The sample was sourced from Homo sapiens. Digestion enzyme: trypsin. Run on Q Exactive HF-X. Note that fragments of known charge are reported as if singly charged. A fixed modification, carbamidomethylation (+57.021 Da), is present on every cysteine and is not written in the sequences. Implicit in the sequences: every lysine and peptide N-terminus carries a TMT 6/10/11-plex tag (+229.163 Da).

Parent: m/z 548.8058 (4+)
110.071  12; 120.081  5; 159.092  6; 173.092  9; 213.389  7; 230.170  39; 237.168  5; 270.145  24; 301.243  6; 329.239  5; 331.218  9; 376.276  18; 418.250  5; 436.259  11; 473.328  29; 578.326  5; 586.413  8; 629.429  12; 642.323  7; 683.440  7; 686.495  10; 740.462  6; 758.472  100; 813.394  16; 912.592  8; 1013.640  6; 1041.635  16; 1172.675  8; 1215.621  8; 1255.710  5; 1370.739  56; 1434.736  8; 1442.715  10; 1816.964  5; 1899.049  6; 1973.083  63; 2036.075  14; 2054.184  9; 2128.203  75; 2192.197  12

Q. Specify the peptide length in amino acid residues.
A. Its length is 12 residues.

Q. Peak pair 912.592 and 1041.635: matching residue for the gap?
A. Gap of 129.043 observed, consistent with residue mass 129.043 for glutamate (E).

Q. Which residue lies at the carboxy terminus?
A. Residue: lysine (K).

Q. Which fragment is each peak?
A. 230.170 (intact tag), 237.168 (y2(2+)), 301.243 (a1), 329.239 (b1), 376.276 (y1), 473.328 (y2), 578.326 (b6-NH3(2+)), 629.429 (y3), 686.495 (b2), 740.462 (y4-H2O), 758.472 (y4), 912.592 (b4), 1013.640 (a5), 1041.635 (b5), 1172.675 (b6), 1255.710 (b7-CH4SO), 1370.739 (b8-CH4SO), 1434.736 (b8), 1442.715 (y10-CH4SO), 2192.197 (p)

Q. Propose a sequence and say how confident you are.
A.
* VKPEEMM[+15.9949]DERPK | 85%
* VKPEEM[+15.9949]MDERPK | 15%
The doubt is over which residue is modified.

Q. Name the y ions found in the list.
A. y1, y2, y3 and y4.

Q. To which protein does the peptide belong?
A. Apoptotic chromatin condensation inducer in the nucleus (ACIN1, Q9UKV3), residues 314 to 325.